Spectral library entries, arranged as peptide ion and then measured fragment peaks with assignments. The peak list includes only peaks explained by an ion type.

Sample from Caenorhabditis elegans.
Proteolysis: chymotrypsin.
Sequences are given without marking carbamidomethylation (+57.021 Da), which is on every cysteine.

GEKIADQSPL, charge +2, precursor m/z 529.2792
• 102.055   1 "immonium E"
• 132.102   2 "y1"
• 157.097   4 "SP-CO internal"
• 159.077   6 "a2"
• 185.092   5 "SP internal"
• 187.071   6 "b2"
• 216.098   1 "QS internal"
• 229.155   100 "y2"
• 244.093   4 "DQ internal"
• 297.156   3 "b3-H2O"
• 300.155   1 "IAD internal"
• 313.114   1 "DQS-H2O internal"
• 315.130   3 "ADQ internal"
• 315.166   3 "b3"
• 316.187   7 "y3"
• 331.125   1 "DQS internal"
• 400.256   2 "a4"
• 402.161   4 "ADQS internal"
• 410.240   5 "b4-H2O"
• 428.216   1 "IADQ internal"
• 428.250   10 "b4"
• 471.294   1 "a5"
• 499.288   6 "b5"
• 596.303   1 "b6-H2O"
• 614.314   5 "b6"
• 724.366   1 "b7-H2O"
• 742.372   3 "b7"
• 801.408   1 "a8"
• 811.394   4 "b8-H2O"
• 829.405   5 "b8"
• 871.485   1 "y8"
Estimated confidence: 99%